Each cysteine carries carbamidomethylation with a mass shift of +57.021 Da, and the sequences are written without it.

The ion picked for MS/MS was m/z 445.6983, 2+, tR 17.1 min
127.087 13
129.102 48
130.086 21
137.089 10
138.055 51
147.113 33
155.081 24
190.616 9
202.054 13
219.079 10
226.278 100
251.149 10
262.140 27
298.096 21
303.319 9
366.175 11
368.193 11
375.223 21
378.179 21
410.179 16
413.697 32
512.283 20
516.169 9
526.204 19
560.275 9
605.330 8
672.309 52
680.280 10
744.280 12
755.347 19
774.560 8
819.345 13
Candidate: AM(ox)CHLDK
Estimated confidence: 99%
Monoisotopic mass: 889.3786 Da
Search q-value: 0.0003
Observed mass: 889.382 Da
Stretches of unproven order: none
Ion assignments: 672.31 (y(5)) | 129.10 (y(1)-H2O) | 147.11 (y(1)) | 413.70 (p-CH4SO 2+) | 262.14 (y(2)) | 155.08 (b(2)-CH4SO) | 130.09 (y(1)-NH3) | 375.22 (y(3)) | 378.18 (y(6)-CH4SO 2+) | 512.28 (y(4)) | 526.20 (internal CHLD) | 755.35 (y(6)-CH4SO) | 410.18 (y(6) 2+) | 819.35 (y(6)) | 744.28 (b(6)) | 366.18 (internal HLD) | 219.08 (b(2)) | 680.28 (b(6)-CH4SO) | 516.17 (b(4))

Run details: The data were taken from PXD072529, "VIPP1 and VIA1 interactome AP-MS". The study covers Synechocystis sp. PCC 6803 and Chlamydomonas reinhardtii. Recorded for this sample: extract: co-immunoprecipitation eluate, in-gel trypsin digest. The enzyme used for digestion was trypsin. The fragmentation method was HCD.